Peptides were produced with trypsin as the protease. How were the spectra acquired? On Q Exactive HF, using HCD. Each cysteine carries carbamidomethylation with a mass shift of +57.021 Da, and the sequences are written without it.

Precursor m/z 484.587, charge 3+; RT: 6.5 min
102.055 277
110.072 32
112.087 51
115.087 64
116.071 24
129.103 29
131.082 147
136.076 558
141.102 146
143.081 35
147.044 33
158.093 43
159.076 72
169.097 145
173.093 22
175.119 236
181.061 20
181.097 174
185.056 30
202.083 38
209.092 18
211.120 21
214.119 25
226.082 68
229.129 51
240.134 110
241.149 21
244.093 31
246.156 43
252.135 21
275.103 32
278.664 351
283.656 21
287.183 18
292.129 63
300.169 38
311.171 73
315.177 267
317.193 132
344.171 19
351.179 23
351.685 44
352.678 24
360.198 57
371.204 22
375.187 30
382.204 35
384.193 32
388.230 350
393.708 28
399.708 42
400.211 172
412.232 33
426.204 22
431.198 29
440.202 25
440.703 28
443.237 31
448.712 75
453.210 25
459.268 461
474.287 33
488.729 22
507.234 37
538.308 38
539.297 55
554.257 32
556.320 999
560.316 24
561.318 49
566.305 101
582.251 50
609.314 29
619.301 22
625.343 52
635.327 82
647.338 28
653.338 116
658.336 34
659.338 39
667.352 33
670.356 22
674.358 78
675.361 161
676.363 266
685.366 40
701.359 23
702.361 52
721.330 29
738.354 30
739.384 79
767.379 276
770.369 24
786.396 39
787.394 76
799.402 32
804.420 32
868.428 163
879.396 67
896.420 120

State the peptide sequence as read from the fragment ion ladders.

Precursor record: m/z 484.587 | charge 3+ | neutral mass 1450.739 Da.

y ladder as read from the C-terminus, with water plus a proton (19.018) as the base:
y1 175.119: +156.101 = R
y2 246.156: +71.037 = A
y3 317.193: +71.037 = A
y4 388.230: +71.037 = A
y5 459.268: +71.038 = A
y6 556.320: +97.052 = P
y7 685.366: +129.046 = E
y8 799.402: +114.036 = N
MH+ minus the last y ion: 652.34 = a stretch of undetermined residues

Take a proton (1.007) as the start and read the b series from the N-terminus:
b2 159.076: +158.069 = a gap that may be A + S, or G + T (this step gives no order)
b3 315.177: +156.101 = R
b4 412.232: +97.055 = P
b6 566.305: +154.073 = a gap that may be G + P (this step gives no order)
b7 653.338: +87.033 = S
b8 767.379: +114.041 = N
b9 896.420: +129.041 = E

The steps fix [158.069 Da]RP[154.073 Da]SNEPAAAAR, where a mass stands for residues that they leave open.

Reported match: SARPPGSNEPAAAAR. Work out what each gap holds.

158.069 Da is SA, whose residues add up to 158.069.
154.073 Da is PG, whose residues add up to 154.074.
Its calculated mass is 1450.728 Da, and the precursor gives 1450.739.

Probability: 0.99
Fragment ions: 102.055 imm E, 112.087 imm R-NH3, 115.087 AA-CO internal, 131.082 a2, 141.102 PA-CO internal, 143.081 AA internal, 158.093 b3(2+), 159.076 b2, 169.097 PA internal, 175.119 y1, 202.083 SN internal, 214.119 AAA internal, 226.082 NE-H2O internal, 229.129 y2-NH3, 240.134 PAA internal, 244.093 NE internal, 246.156 y2, 252.135 PPG internal, 278.664 y6(2+), 283.656 b6(2+), 287.183 a3, 300.169 y3-NH3, 311.171 PAAA internal, 315.177 b3, 317.193 y3, 371.204 y4-NH3, 375.187 b8-H2O(2+), 384.193 b8(2+), 388.230 y4, 400.211 y8(2+), 412.232 b4, 440.202 b9-NH3(2+), 440.703 b9-NH3(2+) isotope, 448.712 b9(2+), 453.210 PPGSN internal, 459.268 y5, 488.729 b10-NH3(2+), 538.308 a6, 539.297 y6-NH3, 556.320 y6, 566.305 b6, 582.251 PPGSNE internal, 625.343 a7, 635.327 b7-H2O, 647.338 y13(2+), 653.338 b7, 667.352 y7-H2O, 685.366 y7, 739.384 a8, 767.379 b8, 799.402 y8, 868.428 y9-H2O, 879.396 b9-NH3, 896.420 b9